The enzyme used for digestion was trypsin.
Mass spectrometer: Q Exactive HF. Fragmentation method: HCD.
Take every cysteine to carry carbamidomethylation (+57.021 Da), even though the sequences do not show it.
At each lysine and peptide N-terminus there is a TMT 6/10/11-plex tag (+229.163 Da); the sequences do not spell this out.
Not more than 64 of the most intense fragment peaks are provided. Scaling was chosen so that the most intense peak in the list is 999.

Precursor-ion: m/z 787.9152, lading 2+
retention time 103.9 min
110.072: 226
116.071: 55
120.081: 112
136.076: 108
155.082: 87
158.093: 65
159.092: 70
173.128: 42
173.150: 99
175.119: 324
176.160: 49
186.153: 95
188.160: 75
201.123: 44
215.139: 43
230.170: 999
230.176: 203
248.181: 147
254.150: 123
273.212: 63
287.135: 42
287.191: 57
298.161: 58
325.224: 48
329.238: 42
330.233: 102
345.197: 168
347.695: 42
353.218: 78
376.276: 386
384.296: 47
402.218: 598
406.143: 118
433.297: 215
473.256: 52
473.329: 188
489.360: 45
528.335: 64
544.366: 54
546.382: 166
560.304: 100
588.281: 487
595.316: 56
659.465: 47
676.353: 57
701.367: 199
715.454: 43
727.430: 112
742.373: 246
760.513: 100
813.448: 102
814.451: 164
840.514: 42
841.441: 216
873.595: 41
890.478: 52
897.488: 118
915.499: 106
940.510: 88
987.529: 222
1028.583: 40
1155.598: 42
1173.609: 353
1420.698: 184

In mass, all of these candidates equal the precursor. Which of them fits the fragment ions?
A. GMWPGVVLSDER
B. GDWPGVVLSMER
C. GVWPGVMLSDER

(B)
Compare the matched b and y ions: 3 for A, 9 for B and 2 for C.

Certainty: almost certain, 99%
Fragment ions: 175.119 [y(1)]; 890.478 [y(8)]; 987.529 [y(9)]; 1173.609 [y(10)]; 287.191 [b(1)]; 402.218 [b(2)]; 742.373 [b(5)]; 841.441 [b(6)]; 940.510 [b(7)]; 158.093 [y(1)-17]; 287.135 [y(2)-17]; 1155.598 [y(10)-18]; 560.304 [a(3)]; 813.448 [a(6)]; 254.150 [int PGV]; 353.218 [int PGVV]; 159.092 [imm W]; 230.170 [intact tag]
Likely co-fragmented peptide: DQDLITIIGK [z=2] - 376.276 [y(1)]; 433.297 [y(2)]; 473.256 [b(2)]; 546.382 [y(3)]; 588.281 [b(3)]; 659.465 [y(4)]; 701.367 [b(4)]; 760.513 [y(5)]; 814.451 [b(5)]; 873.595 [y(6)]; 915.499 [b(6)]; 1028.583 [b(7)]